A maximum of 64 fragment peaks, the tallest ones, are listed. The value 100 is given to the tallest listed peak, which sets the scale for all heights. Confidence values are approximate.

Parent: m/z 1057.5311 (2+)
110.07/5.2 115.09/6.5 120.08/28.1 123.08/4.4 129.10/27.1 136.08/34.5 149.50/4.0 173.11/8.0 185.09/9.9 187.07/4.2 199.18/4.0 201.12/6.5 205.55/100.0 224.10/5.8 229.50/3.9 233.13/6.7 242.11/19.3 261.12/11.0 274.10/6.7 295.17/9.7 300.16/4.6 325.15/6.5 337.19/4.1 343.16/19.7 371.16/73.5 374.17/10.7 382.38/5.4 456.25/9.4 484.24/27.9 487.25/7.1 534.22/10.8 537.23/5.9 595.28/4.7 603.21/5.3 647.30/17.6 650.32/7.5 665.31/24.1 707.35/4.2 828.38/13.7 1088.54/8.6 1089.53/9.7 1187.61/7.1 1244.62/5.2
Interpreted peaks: y2+ 295.17, y6+ 665.31, y7+ 828.38, b2+ 261.12, b4+ 537.23, b5+ 650.32, b10+ 1088.54, b11+ 1187.61, y6-H2O+ 647.30, a2+ 233.13, internal PSG-H2O 224.10, internal PSG 242.11, internal SGE 274.10, internal EIG 300.16, internal PSGE 371.16, internal PFE 374.17, internal PSGEI 484.24, internal PFEI 487.25, immonium F 120.08, immonium Y 136.08
Putative peptide: YPFEIGPNGIVVYPSGEIY, probability 0.99
Mods: none | Formula: C102H144N20O29 | Calculated monoisotopic mass: 2113.0408 Da | Mass error: +3.2 ppm | Matched intensity: 55% | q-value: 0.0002 | Order not fixed by the main ion series: Y1-P2, F3-E4, G6-I10, P14-E17, I18-Y19

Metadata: Source organism: Pyrococcus furiosus. The proteins underwent trypsin digestion. The measurements were made on Q Exactive HF.